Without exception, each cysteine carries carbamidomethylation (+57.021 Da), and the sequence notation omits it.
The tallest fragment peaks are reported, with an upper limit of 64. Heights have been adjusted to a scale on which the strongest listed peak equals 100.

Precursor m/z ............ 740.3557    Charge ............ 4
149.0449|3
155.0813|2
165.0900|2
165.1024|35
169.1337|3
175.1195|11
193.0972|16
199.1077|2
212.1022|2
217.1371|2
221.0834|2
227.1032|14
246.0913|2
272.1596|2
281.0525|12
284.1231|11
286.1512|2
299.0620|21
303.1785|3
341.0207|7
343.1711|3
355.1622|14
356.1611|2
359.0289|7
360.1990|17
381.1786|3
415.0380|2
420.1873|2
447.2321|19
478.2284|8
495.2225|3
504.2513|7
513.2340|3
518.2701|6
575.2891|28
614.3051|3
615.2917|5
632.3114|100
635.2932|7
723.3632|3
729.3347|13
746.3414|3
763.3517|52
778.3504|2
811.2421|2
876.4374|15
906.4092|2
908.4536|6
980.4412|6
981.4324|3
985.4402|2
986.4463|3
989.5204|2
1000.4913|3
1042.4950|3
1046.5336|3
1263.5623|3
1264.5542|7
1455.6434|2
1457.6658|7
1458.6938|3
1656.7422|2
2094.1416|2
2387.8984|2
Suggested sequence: PPPGEPGLSHSGSEQPEQTGLLMGGASGGAR
Reliability: 0.90
Other possibilities: nothing close
Modifications: none
Formula: C123H196N38O45S
Calculated mass: 2957.3937 Da
Explained intensity: 66%
Protein: Basal cell adhesion molecule (BCAM, P50895)
Position in protein: 588-618
Protein's organism: Homo sapiens
Measured neutral mass: 2957.394 Da
Stretches of unproven order: P1-E5, L8-Q15, P16-Q18, M23-G25, G29-A30
Assigned peaks:
175.1195: y1
303.1785: y3
360.1990: y4
447.2321: y5
518.2701: y6
763.3517: y9
876.4374: y10
989.5204: y11
1046.5336: y12
478.2284: b5
575.2891: b6
632.3114: b7
1457.6658: b15
729.3347: b15++
906.4092: b18++
985.4402: b20++
286.1512: y3-NH3
343.1711: y4-NH3
615.2917: y8-NH3
986.4463: y21-H2O++
614.3051: b7-H2O
155.0813: int PG
199.1077: int EP-CO
227.1032: int EP
246.0913: int MGG
272.1596: int TGL
284.1231: int PGE
355.1622: int EQP
381.1786: int PPGE
513.2340: int PEQTG

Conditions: The sample comes from Homo sapiens. Ions fragmented via HCD.